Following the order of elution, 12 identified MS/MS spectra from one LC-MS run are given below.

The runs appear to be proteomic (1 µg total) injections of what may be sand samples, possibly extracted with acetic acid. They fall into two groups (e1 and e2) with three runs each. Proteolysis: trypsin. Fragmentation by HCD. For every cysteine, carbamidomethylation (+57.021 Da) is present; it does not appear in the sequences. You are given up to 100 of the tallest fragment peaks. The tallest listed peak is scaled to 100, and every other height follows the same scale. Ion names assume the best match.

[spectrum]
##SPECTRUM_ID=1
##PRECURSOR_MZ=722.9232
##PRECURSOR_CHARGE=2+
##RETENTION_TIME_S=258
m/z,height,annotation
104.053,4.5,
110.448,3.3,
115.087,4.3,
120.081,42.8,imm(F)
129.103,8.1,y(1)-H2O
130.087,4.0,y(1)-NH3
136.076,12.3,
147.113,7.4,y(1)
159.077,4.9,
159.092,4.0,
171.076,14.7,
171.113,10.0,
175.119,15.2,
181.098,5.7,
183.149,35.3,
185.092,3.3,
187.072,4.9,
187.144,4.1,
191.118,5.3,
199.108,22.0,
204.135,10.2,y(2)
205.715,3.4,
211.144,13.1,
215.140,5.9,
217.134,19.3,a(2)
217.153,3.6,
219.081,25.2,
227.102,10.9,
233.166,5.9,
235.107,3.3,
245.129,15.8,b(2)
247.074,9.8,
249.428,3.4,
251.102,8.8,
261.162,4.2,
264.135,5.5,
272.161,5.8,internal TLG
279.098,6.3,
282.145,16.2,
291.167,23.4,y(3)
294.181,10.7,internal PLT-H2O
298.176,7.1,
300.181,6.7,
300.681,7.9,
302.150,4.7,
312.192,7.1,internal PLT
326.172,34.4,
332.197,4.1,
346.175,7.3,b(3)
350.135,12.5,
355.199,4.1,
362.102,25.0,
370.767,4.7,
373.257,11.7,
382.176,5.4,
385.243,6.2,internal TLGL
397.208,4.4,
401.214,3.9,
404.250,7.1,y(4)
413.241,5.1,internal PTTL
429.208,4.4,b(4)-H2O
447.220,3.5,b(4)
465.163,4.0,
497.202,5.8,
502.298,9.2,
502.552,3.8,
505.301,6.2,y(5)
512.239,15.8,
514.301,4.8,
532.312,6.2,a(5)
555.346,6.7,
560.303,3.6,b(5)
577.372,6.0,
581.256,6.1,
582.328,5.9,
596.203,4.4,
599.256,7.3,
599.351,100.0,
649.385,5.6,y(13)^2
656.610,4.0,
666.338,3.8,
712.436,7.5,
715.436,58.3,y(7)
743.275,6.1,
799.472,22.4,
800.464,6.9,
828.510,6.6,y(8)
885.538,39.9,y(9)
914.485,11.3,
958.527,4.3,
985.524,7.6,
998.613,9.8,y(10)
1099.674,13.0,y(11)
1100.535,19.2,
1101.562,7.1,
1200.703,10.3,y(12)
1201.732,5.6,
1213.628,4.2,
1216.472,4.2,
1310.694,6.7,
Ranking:
* FPTTLGLPLTISGK	firm, 99%

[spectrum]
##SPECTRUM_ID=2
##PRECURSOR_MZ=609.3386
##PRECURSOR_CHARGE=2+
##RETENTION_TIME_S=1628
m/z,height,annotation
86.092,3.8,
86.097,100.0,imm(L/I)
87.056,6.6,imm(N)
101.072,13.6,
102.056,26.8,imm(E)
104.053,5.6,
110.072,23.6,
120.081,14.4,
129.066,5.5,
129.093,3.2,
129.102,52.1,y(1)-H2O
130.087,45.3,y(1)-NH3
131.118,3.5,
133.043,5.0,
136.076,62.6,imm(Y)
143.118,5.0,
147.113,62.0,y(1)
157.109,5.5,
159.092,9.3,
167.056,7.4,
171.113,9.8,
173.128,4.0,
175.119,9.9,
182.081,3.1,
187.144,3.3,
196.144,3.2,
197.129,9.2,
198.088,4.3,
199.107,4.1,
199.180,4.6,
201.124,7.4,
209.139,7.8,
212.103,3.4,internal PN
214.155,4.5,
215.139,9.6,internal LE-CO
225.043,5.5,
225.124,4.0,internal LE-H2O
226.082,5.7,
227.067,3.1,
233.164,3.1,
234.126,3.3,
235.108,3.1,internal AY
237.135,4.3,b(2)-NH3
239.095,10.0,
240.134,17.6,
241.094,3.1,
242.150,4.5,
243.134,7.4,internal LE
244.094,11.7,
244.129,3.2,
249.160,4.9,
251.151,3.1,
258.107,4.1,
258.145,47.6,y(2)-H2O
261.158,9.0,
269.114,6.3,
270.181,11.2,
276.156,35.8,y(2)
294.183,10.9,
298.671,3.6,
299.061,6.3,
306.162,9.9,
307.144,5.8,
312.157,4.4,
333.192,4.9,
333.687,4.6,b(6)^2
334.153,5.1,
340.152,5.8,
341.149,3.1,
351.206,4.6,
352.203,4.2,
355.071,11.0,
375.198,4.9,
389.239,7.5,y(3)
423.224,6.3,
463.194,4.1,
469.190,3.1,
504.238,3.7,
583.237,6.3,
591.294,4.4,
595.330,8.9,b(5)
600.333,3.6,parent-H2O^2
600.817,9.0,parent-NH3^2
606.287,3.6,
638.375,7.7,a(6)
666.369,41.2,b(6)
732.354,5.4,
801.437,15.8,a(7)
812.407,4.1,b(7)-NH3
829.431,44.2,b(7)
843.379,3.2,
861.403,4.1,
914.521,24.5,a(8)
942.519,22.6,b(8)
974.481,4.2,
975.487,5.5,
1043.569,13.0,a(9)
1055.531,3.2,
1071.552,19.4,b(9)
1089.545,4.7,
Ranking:
* RPNLNAYLEK	good, 95%

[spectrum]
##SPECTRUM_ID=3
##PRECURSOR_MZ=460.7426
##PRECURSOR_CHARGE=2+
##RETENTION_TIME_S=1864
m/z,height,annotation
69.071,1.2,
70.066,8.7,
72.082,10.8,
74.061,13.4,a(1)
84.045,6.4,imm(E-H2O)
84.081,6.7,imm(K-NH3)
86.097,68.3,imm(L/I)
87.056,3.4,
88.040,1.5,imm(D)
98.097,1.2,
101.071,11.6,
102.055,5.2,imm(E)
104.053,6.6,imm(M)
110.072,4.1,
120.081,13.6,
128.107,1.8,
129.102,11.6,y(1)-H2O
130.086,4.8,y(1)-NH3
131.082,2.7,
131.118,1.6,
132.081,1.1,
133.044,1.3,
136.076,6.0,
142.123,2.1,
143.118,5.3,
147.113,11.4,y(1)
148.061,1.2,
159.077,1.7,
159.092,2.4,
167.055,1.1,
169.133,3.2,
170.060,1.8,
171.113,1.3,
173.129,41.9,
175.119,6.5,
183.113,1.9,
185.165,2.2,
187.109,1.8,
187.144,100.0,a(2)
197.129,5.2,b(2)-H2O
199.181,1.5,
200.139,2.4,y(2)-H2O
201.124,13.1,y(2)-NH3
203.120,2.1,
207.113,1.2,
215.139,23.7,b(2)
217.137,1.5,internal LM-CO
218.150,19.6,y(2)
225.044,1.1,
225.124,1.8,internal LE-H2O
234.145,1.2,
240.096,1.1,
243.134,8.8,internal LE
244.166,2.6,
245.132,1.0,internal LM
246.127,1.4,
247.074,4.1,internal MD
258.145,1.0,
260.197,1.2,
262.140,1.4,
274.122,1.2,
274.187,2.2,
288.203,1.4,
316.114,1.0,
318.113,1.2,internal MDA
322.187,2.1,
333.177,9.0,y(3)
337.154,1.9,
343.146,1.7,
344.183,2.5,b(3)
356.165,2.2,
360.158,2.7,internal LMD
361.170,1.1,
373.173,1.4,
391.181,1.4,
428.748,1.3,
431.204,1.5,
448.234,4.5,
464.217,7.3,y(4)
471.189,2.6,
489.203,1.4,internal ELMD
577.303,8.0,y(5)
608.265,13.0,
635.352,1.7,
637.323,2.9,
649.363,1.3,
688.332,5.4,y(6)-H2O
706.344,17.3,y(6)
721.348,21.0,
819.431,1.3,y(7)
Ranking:
* TLELMDAK	firm, 99%

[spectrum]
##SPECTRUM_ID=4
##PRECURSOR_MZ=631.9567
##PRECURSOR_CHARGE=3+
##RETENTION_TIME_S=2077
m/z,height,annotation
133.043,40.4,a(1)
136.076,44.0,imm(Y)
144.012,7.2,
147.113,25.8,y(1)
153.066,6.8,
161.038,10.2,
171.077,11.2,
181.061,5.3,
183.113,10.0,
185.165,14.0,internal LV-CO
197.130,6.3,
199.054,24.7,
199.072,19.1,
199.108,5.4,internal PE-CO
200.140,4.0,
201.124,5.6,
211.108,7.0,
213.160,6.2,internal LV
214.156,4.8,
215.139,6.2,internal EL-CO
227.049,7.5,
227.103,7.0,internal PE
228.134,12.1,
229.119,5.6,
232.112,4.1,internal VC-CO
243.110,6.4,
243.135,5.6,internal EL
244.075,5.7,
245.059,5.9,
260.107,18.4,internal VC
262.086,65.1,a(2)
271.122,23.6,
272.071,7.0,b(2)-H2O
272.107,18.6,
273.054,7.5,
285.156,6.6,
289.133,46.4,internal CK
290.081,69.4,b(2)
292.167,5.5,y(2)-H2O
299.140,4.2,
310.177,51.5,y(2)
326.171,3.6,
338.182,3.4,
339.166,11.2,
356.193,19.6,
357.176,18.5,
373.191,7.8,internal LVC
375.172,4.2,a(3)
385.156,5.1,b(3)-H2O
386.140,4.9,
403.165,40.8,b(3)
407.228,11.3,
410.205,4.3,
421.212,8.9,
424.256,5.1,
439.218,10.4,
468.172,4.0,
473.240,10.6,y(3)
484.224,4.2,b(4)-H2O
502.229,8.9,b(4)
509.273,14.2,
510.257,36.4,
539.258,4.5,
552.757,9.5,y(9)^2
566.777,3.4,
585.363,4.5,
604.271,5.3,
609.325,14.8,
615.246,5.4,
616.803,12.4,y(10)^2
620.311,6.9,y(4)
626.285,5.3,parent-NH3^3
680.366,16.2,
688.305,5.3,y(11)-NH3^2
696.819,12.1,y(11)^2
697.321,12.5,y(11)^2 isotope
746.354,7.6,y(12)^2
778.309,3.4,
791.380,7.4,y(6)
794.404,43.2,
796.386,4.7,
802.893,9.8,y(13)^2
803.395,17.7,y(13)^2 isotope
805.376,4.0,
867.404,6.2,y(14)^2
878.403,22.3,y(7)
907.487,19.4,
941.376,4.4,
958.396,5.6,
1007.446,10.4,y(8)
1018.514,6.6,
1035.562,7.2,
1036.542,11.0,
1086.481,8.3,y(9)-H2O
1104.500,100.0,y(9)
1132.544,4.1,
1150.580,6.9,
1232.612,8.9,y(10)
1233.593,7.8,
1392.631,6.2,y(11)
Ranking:
* CELVCKPESGNFYYK	firm, 99%
Probably co-isolated: LNQINAVAEYK/2 at m/z 631.84, with b(2) 228.134, b(3) 356.193, y(3) 439.218, y(4) 510.257, y(5) 609.325, y(6) 680.366, y(7) 794.404, y(8) 907.487

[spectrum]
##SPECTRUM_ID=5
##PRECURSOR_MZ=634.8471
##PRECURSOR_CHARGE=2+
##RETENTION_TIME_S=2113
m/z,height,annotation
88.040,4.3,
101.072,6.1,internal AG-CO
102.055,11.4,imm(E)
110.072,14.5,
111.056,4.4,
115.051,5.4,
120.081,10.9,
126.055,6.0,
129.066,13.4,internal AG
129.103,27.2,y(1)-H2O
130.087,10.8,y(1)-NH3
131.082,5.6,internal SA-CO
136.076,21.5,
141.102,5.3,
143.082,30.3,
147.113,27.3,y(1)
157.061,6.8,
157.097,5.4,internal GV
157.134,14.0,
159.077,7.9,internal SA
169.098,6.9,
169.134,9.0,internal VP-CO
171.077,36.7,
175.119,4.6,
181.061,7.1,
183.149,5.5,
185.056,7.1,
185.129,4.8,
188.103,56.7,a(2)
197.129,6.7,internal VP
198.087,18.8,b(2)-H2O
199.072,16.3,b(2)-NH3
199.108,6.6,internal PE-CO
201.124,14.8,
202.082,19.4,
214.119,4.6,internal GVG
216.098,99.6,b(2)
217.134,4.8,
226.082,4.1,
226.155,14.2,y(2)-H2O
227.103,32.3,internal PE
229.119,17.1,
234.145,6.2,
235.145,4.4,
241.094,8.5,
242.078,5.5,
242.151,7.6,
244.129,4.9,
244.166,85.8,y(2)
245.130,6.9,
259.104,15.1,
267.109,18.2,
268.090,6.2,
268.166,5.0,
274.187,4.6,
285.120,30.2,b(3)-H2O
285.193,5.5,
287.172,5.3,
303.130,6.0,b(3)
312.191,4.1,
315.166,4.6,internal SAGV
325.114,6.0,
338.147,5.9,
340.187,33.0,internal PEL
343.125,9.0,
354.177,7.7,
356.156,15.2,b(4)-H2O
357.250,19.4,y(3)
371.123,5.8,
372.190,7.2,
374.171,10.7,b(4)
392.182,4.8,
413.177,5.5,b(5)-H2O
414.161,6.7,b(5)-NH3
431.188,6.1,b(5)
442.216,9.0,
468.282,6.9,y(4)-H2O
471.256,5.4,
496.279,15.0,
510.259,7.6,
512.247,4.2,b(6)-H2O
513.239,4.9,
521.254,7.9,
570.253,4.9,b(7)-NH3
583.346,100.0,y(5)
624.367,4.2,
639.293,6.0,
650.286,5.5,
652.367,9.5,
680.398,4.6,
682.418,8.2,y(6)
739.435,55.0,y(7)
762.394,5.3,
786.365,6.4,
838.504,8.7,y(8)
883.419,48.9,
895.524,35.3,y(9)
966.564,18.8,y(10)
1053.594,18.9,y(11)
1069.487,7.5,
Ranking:
* NTSAGVGVPELPK	firm, 99%
Probably co-isolated: SNGEPFEFESK/2 at m/z 635.78, with b(2) 202.082, y(2) 234.145, b(3) 259.104, y(4) 510.259, y(6) 786.365, y(7) 883.419, y(9) 1069.487

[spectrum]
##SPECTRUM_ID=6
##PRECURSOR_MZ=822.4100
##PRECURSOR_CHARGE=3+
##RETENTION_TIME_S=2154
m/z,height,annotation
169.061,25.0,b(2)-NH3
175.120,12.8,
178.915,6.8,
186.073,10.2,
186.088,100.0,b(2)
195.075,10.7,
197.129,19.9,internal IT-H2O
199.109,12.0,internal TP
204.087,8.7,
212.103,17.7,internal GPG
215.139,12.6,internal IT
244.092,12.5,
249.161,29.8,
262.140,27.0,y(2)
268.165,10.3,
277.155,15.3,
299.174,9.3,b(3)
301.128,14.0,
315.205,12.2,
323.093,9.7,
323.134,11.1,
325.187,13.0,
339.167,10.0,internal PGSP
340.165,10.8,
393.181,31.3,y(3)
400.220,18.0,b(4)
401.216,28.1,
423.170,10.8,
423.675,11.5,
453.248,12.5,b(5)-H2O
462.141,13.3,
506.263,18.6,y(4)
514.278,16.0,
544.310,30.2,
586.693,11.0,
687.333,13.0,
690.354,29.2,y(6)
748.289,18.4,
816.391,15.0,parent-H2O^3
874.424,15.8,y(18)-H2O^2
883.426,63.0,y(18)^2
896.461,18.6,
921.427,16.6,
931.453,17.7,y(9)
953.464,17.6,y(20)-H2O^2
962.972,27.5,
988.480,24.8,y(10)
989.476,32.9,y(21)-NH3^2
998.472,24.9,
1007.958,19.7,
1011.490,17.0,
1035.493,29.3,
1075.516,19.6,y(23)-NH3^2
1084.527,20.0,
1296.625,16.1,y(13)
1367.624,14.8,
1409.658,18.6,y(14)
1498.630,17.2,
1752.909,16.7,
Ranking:
* GQITAAGTPTGTLNGHGPGSPSIMDK	good, 90%

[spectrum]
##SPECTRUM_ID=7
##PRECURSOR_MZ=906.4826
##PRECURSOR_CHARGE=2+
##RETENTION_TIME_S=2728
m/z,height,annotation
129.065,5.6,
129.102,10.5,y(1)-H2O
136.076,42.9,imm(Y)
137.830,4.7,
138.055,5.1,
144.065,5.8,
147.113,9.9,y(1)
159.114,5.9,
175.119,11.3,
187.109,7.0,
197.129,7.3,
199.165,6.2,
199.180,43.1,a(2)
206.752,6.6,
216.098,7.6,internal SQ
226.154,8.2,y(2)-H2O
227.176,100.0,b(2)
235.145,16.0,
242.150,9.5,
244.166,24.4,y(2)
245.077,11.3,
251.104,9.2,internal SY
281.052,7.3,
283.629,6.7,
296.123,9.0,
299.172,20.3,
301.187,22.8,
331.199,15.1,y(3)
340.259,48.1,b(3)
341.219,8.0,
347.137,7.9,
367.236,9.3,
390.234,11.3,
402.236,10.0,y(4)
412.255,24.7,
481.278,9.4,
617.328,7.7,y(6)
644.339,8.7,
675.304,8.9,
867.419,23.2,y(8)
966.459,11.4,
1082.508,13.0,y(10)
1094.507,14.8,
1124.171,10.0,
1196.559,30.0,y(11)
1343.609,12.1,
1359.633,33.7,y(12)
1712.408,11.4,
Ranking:
* ILILYNSQSYSQASPK	firm, 99%

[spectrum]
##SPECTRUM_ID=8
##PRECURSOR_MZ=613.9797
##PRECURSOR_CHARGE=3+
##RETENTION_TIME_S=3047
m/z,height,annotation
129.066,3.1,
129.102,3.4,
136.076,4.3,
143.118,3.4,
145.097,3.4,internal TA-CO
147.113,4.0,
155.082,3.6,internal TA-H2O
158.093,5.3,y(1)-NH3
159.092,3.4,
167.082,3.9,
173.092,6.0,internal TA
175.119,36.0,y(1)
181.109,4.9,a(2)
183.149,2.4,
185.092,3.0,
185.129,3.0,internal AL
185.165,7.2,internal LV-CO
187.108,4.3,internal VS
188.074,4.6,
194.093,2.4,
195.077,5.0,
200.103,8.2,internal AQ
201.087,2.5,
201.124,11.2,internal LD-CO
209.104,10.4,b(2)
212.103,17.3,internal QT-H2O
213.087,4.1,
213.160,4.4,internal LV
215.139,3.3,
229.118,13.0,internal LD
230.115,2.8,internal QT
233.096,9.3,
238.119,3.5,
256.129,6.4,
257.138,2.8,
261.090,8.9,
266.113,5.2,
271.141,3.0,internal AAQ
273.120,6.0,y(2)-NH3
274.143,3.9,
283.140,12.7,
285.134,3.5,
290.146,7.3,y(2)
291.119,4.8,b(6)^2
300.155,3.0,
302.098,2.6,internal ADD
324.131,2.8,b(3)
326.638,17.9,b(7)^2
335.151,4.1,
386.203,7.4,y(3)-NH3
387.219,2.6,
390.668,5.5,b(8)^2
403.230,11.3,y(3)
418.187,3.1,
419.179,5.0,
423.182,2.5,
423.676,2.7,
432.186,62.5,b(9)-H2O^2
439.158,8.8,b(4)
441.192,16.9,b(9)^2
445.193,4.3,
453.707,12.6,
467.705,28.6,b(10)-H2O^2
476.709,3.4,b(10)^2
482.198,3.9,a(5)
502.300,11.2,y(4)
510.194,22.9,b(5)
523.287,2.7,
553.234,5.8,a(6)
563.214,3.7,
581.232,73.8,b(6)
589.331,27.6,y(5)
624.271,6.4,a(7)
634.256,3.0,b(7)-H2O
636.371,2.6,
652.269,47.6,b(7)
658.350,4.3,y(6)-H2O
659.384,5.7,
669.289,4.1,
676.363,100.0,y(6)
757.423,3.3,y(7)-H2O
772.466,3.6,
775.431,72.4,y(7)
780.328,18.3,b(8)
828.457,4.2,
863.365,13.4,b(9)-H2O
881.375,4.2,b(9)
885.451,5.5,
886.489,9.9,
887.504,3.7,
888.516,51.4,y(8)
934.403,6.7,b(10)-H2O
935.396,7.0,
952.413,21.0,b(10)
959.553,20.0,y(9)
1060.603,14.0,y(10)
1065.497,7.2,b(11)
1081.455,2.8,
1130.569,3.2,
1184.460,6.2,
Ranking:
* HADDAAAQTALVSSVLDR	firm, 99%

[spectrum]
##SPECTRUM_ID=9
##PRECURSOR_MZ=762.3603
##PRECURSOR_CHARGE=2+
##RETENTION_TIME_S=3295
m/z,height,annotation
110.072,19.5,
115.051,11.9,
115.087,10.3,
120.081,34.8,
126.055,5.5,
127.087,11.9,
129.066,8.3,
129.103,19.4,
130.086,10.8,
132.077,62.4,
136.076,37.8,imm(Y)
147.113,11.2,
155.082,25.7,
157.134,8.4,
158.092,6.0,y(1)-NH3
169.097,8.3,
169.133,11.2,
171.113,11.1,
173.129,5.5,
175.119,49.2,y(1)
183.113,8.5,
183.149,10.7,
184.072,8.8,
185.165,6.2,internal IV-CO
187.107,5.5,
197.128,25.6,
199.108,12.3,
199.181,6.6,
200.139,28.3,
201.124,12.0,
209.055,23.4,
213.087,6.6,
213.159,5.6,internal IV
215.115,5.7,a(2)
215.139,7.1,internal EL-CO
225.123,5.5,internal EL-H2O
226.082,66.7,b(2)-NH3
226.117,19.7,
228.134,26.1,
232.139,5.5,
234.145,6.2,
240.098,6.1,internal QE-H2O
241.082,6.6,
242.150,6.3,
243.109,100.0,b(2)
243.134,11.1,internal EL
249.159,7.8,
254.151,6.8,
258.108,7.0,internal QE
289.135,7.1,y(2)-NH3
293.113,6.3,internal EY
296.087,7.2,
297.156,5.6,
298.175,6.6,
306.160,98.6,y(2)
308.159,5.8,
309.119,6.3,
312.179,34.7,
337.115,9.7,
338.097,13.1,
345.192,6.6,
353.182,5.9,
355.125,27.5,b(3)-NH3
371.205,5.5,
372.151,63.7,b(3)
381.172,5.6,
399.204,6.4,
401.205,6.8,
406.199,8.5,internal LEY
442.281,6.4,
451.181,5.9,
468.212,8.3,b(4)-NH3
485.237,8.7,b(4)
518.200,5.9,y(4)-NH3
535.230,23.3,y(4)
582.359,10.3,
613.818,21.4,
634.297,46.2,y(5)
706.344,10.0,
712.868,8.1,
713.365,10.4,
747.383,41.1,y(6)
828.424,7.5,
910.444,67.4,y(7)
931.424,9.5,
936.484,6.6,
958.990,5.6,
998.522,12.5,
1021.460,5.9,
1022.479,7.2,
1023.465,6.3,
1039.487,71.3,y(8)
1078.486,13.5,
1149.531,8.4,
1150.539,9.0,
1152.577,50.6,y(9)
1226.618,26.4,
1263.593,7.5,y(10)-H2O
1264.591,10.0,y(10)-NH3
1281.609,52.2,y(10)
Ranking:
* NQELEYIVNDMR	firm, 99%

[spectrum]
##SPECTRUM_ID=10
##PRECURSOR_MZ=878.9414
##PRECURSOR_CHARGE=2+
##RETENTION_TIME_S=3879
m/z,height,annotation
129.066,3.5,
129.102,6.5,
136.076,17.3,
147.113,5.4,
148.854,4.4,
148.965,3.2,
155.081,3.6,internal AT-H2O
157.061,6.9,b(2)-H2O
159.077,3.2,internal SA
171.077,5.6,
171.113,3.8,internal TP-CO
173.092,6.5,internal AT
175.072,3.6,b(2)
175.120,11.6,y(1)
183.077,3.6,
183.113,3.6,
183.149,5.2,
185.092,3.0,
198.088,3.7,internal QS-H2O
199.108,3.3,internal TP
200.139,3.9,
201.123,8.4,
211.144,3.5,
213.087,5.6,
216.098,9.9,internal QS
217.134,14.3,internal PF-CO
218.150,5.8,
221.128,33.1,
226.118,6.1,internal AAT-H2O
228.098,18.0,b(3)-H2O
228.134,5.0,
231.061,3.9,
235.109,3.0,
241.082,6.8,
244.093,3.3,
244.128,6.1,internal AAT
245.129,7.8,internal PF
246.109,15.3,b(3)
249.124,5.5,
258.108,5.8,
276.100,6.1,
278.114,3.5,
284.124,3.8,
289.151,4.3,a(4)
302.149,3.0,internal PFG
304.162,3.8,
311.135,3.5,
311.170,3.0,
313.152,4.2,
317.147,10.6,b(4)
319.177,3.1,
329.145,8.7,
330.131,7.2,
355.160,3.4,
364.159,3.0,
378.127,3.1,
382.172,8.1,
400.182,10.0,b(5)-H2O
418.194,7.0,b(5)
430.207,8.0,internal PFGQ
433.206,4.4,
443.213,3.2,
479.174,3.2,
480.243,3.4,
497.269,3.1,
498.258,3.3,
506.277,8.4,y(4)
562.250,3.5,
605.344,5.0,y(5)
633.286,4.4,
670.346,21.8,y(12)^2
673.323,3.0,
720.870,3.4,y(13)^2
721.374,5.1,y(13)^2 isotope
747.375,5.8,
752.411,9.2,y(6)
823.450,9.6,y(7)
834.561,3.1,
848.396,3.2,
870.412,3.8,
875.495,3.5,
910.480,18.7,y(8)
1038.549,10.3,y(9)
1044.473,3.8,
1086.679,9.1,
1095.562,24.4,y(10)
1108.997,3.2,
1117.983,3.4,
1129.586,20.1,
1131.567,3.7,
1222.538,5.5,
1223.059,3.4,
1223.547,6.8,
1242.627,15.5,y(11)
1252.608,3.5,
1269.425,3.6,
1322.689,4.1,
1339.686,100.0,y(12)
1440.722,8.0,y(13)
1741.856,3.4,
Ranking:
* SSAATPFGQSAFVSMLR	firm, 99%

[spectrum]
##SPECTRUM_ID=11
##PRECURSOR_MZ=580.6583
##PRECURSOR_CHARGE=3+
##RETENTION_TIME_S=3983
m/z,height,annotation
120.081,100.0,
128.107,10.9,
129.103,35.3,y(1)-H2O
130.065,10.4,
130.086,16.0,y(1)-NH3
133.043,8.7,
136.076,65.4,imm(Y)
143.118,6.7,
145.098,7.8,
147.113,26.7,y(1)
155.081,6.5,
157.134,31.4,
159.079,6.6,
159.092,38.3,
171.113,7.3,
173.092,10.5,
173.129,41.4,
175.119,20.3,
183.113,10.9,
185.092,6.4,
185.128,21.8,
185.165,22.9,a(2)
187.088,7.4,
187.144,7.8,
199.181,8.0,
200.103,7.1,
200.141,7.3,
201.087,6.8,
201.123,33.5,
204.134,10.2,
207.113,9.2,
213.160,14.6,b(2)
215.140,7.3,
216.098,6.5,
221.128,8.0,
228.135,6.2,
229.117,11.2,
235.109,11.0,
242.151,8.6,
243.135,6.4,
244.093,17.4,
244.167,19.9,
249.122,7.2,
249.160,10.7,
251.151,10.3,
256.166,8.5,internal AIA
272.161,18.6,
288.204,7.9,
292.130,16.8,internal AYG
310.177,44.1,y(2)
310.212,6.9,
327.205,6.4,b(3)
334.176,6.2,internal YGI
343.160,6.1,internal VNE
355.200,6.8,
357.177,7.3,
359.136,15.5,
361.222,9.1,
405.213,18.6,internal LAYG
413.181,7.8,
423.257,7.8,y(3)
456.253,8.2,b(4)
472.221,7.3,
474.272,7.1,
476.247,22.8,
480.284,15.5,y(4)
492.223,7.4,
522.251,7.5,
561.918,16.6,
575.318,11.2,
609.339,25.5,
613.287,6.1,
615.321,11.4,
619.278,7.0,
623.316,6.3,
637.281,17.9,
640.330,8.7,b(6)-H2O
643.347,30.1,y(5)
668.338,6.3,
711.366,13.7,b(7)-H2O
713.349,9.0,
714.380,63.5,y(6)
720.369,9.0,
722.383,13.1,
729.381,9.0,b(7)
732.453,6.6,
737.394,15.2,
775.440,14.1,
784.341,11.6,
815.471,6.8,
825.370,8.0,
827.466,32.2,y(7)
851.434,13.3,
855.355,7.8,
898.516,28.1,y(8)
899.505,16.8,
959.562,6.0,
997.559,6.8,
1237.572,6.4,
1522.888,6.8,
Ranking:
* IVNETTAIALAYGIYK	firm, 99%

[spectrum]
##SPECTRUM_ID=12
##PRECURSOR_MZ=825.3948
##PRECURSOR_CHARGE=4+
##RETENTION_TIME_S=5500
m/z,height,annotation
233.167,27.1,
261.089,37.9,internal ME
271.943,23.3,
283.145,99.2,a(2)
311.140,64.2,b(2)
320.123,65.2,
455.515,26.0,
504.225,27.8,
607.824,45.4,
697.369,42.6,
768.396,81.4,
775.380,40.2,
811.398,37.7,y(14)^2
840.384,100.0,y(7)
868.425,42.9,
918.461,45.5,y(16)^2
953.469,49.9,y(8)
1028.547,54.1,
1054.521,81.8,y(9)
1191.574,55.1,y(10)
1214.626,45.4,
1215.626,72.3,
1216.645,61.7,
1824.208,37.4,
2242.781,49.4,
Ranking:
* YFISSMETVYNQTITDTLHTIYNTESAR	good, 90%